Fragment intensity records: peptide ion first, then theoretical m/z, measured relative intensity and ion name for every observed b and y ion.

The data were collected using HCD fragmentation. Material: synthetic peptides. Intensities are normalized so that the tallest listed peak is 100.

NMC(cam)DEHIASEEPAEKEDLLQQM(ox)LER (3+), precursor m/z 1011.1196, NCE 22
175.119 19 y1
246.091 11 b2
304.162 8 y2
406.121 8 b3
417.246 8 y3
521.148 14 b4
564.281 14 y4
650.191 11 b5
658.748 6 b11(2+)
692.340 28 y5
709.869 22 y11(2+)
787.250 19 b6
807.314 11 b14(2+)
820.398 47 y6
858.435 100 y14(2+)
871.361 8 b15(2+)
900.334 47 b7
922.957 42 y15(2+)
933.482 28 y7
935.883 31 b16(2+)
971.371 25 b8
987.478 17 y16(2+)
993.396 69 b17(2+)
1030.994 36 y17(2+)
1046.566 31 y8
1049.938 25 b18(2+)
1066.512 97 y18(2+)
1106.480 36 b19(2+)
1123.054 28 y19(2+)
1161.593 17 y9
1170.510 19 b20(2+)
1187.446 22 b10
1191.584 19 y20(2+)
1234.539 8 b21(2+)
1256.105 17 y21(2+)
1290.636 19 y10
1313.619 17 y22(2+)
1316.488 47 b11
1393.634 28 y23(2+)
1429.120 25 b24(2+)
1484.578 6 b13
1613.621 11 b14

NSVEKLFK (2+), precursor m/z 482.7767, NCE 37
147.113 86 y1
202.082 62 b2
294.181 100 y2
301.151 20 b3
332.705 2 y5(2+)
382.239 11 y6(2+)
407.265 71 y3
425.755 25 y7(2+)
430.193 8 b4
535.360 49 y4
664.403 91 y5
671.372 10 b6
763.471 49 y6
818.441 2 b7
850.503 26 y7

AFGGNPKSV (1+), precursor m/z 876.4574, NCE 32
333.213 11 y3
430.266 100 y4
447.199 21 b5
544.251 7 b6
601.330 7 y6
658.352 8 y7
672.346 11 b7
759.378 23 b8

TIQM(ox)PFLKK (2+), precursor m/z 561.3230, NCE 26
147.113 18 y1
215.139 45 b2
275.208 13 y2
343.198 17 b3
388.292 6 y3
454.257 55 y7(2+)
490.233 11 b4
510.799 15 y8(2+)
632.413 48 y5
734.354 2 b6
779.448 38 y6
847.438 7 b7
907.507 100 y7
975.533 3 b8

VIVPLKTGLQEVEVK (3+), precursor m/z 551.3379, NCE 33
147.113 12 y1
213.160 100 b2
246.181 22 y2
312.228 7 b3
375.224 7 y3
474.292 7 y4
565.824 27 y10(2+)
603.335 6 y5
622.366 10 y11(2+)
670.893 76 y12(2+)
720.427 30 y13(2+)
731.393 5 y6
844.477 2 y7
901.499 13 y8
1002.547 28 y9
1130.642 12 y10
1243.726 4 y11
1340.778 1 y12

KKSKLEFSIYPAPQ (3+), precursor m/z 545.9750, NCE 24
129.102 1 b2(2+)
147.076 8 y1
244.129 91 y2
315.166 1 y3
412.219 2 y4
531.321 2 b9(2+)
612.853 19 b10(2+)
661.379 10 b11(2+)
696.898 100 b12(2+)
745.424 3 b13(2+)
1061.635 2 b9
1224.699 2 b10

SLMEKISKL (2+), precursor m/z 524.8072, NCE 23
132.102 9 y1
201.123 56 b2
260.197 8 y2
332.164 10 b3
347.229 8 y3
424.749 56 y7(2+)
459.260 25 b8(2+)
460.313 9 y4
461.206 10 b4
481.291 13 y8(2+)
588.408 14 y5
589.301 7 b5
702.385 14 b6
789.417 14 b7
848.491 100 y7
917.512 6 b8